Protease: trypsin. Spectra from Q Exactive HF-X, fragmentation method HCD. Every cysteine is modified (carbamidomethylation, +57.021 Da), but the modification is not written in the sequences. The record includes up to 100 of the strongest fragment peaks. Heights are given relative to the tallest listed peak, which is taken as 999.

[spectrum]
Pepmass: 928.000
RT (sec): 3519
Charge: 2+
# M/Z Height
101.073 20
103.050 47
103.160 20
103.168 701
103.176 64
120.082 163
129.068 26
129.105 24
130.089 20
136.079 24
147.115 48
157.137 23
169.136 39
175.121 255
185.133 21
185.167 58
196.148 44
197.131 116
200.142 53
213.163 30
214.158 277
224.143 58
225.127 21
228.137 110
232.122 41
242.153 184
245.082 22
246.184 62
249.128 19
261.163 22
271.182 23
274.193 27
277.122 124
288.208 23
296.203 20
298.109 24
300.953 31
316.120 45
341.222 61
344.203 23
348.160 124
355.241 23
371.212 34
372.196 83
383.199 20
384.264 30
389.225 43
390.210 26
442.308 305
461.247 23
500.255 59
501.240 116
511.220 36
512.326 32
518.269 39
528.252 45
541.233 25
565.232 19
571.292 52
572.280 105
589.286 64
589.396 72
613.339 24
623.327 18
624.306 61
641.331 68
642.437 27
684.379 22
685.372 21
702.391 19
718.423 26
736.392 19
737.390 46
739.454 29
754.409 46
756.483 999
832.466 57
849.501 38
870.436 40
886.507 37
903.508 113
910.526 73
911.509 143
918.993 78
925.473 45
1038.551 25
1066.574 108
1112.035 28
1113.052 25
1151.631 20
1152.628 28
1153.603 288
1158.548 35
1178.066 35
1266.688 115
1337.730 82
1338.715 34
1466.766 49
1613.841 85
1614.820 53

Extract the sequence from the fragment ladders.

Precursor neutral mass is 1853.985 Da (m/z 928.000, charge state 2+).

y-ion ladder, read starting at the C-terminus, from H2O plus a proton (19.018):
y1 147.115: +128.097 = K
y2 246.184: +99.069 = V
y4 442.308: +196.124 = tentatively P + V, order unknown
y6 718.423: +276.115 = tentatively E + F, order unknown
y7 832.466: +114.043 = N
y8 903.508: +71.042 = A
y9 1066.574: +163.066 = Y
y10 1153.603: +87.029 = S
y11 1266.688: +113.085 = L/I
y12 1337.730: +71.042 = A
y13 1466.766: +129.036 = E
y14 1613.841: +147.075 = F
Mass difference, last y ion to MH+: 241.15 = tentatively L/I + Q, order unknown

b ions read from the N-terminal end; the starting point is a proton (1.007):
b2 242.153: +241.146 = tentatively L/I + Q, order unknown
b3 389.225: +147.072 = F
b4 518.269: +129.044 = E
b6 702.391: +184.122 = tentatively A + L/I, order unknown

Partial sequence: (241.146 Da)FEALSYAN(276.115 Da)(196.124 Da)VK. I and L are not distinguished.

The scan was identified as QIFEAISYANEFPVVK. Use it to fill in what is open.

The gap of 241.146 is QI, calculated 241.143.
The gap of 276.115 is EF, calculated 276.111.
The gap of 196.124 is PV, calculated 196.121.
Total: 1853.956 Da calculated, 1853.985 Da from the precursor.

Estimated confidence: almost certain
Peak identities:
147.115 y1 +K
246.184 y2 +V
442.308 y4 +PV
718.423 y6 +EF
832.466 y7 +N
903.508 y8 +A
1066.574 y9 +Y
1153.603 y10 +S
1266.688 y11 +I
1337.730 y12 +A
1466.766 y13 +E
1613.841 y14 +F
242.153 b2 +QI
389.225 b3 +F
518.269 b4 +E
702.391 b6 +AI
129.105 y1-H2O
130.089 y1-NH3
224.143 b2-H2O
225.127 b2-NH3
371.212 b3-H2O
372.196 b3-NH3
500.255 b4-H2O
501.240 b4-NH3
571.292 b5-H2O
572.280 b5-NH3
684.379 b6-H2O
101.073 a1
214.158 a2
918.993 precursor-H2O 2+
296.203 internal PVV
344.203 internal FPV
348.160 internal FEA
390.210 internal IFE
461.247 internal IFEA
120.082 immonium F
136.079 immonium Y